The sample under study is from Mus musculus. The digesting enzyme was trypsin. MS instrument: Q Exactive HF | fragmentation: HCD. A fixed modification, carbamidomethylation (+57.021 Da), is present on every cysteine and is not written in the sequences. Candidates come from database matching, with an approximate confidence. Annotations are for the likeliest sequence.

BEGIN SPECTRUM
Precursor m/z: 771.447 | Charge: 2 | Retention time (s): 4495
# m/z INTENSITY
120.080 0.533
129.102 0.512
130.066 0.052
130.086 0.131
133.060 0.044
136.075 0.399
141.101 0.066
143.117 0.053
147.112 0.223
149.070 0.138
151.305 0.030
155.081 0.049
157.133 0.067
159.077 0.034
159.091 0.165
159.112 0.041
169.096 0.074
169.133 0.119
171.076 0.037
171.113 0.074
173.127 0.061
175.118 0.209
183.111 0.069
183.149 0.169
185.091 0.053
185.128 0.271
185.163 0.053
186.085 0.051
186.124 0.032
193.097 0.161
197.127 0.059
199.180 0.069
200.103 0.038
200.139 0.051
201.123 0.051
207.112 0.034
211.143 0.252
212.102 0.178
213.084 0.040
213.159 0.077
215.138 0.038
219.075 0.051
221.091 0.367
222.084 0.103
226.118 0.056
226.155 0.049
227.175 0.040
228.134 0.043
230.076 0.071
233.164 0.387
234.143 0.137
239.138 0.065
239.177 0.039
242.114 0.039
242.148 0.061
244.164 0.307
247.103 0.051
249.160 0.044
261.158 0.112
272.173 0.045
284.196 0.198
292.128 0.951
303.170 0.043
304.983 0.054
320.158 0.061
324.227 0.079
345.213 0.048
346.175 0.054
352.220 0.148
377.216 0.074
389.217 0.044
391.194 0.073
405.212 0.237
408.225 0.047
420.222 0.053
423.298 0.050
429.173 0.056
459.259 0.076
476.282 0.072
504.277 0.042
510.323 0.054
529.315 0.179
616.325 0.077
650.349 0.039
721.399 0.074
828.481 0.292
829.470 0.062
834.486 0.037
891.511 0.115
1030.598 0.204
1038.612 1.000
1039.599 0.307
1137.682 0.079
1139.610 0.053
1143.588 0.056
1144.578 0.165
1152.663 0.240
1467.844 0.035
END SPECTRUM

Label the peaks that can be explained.
147.11  y1
244.16  y2
345.21  y3
616.33  y6
828.48  y8
1038.61  y10
1137.68  y11
221.09  b2
292.13  b3
405.21  b4
504.28  b5
129.10  y1-H2O
130.09  y1-NH3
226.16  y2-H2O
1467.84  y14-NH3
193.10  a2
377.22  a4
476.28  a5
284.20  internal ALV
324.23  internal PII
423.30  internal LVPI
510.32  internal PIIVS
136.08  Y immonium

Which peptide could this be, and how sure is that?
GYALVPIIVSPSTPK
Reliability: 99%

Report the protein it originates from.
TATA element modulatory factor (Tmf1, B9EKI3), residues 348 to 362.

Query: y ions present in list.
y1, y2, y3, y6, y8, y10 and y11.